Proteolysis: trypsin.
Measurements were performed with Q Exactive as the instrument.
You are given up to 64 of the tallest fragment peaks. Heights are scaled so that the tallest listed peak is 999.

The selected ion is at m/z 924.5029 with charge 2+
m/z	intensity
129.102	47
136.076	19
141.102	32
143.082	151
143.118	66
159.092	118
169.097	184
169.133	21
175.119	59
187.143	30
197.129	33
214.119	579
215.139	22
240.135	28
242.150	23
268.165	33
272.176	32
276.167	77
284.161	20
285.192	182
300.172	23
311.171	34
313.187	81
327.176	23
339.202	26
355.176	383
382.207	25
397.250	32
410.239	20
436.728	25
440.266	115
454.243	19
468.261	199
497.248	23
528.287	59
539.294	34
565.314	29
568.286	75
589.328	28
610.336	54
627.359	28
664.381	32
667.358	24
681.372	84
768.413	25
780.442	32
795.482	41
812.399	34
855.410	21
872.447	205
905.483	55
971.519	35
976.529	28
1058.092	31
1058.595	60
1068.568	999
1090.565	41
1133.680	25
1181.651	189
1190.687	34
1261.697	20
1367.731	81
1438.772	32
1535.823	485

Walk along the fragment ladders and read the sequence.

Precursor: m/z 924.5029; charge: 2+; neutral mass: 1846.991 Da.

y series, C-terminal residue first, counted from water plus a proton (19.018):
y1 175.119: +156.101 = R
y2 276.167: +101.048 = T
y? 589.328: +313.161 = a stretch of undetermined residues
y? 872.447: +283.119 = a gap that could be P + W
y? 971.519: +99.072 = V
y? 1068.568: +97.049 = P
y? 1181.651: +113.083 = L/I
y? 1367.731: +186.080 = W
y? 1438.772: +71.041 = A
y? 1535.823: +97.051 = P
MH+ - last y ion: 312.18 = a stretch of undetermined residues

From a start of one proton (1.007), the b ions read from the N-terminal end:
b2 143.082: +142.075 = maybe A + A
b3 214.119: +71.037 = A
b4 313.187: +99.068 = V
b5 410.239: +97.052 = P
b7 667.358: +257.119 = a gap that could be A + W, or E + K, or E + Q
b8 780.442: +113.084 = L/I

Sequence with mass gaps: [142.075 Da]AVPAWLPV[283.119 Da][313.161 Da]TR. Each L may be isoleucine.

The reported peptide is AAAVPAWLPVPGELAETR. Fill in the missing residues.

AA accounts for the 142.075 gap (calc. 142.074).
PGE accounts for the 283.119 gap (calc. 283.117).
LAE accounts for the 313.161 gap (calc. 313.164).
Total: 1846.994 Da calculated, 1846.991 Da from the precursor.

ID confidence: near certain
Ion assignments: [(1068.57, "y10"), (214.12, "b3"), (1535.82, "y14"), (355.18, "internal PAW"), (872.45, "y8"), (468.26, "internal PAWL"), (1181.65, "y11"), (169.10, "internal PA"), (285.19, "a4"), (143.08, "b2"), (159.09, "immonium W"), (1367.73, "y12"), (313.19, "b4"), (276.17, "y2"), (175.12, "y1"), (971.52, "y9"), (268.17, "internal AVP"), (197.13, "internal VP"), (664.38, "internal PAWLPV"), (272.18, "internal WL-CO"), (141.10, "internal PA-CO"), (1438.77, "y13"), (780.44, "b8"), (565.31, "internal PAWLP"), (589.33, "y5"), (339.20, "internal AAVP"), (768.41, "y14++"), (667.36, "b7"), (300.17, "internal WL"), (242.15, "internal AAV"), (169.13, "internal VP-CO"), (410.24, "b5"), (454.24, "internal VPAW")]